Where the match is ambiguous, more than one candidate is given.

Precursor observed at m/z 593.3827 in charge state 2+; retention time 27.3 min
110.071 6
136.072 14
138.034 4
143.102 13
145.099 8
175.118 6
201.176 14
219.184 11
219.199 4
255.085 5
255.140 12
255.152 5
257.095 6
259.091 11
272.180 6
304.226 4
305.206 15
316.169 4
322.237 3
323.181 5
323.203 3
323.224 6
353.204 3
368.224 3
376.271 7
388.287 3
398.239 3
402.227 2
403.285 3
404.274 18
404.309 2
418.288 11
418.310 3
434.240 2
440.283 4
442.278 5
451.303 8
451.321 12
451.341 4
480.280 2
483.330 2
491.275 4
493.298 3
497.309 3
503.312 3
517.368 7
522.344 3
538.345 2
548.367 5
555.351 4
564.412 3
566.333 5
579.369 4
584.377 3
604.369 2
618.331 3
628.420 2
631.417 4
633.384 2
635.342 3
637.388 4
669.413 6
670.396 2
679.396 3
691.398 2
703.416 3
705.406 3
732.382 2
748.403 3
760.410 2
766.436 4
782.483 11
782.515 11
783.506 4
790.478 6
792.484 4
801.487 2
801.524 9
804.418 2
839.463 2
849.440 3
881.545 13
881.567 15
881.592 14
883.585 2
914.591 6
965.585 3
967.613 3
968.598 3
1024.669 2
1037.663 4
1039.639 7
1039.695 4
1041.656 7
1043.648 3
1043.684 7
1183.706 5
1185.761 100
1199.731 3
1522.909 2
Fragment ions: 175.12 [y(1)+], 368.22 [y(3)-NH3+], 404.27 [b(1)+], 442.28 [y(4)+], 517.37 [b(2)+], 538.35 [y(5)-NH3+], 555.35 [y(5)+], 584.38 [parent-H2O++], 631.42 [b(3)+], 669.41 [y(6)+], 782.48 [y(7)+], 783.51 [b(5)-H2O+], 801.52 [b(5)+], 914.59 [b(6)+], 1185.76 [parent+]
Sequence: (+304.21)-VINLGLPR (fairly confident, 90%)
Calculated mass: 1184.7548 Da
Intensity explained: 31%
Bonds covered: 7 of 7
Measured neutral mass: 1184.751 Da
Order taken from the database: none

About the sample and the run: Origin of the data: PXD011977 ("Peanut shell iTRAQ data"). Sample origin: Arachis hypogaea. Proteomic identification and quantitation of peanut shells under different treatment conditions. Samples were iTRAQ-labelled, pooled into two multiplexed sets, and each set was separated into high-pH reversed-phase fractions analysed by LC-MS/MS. Recorded for this sample: run type: fraction series; material: shell; extract: high-pH reversed-phase peptide fraction; itraq channels: mixed treatment conditions. The proteins underwent trypsin digestion. The data come from TripleTOF 5600.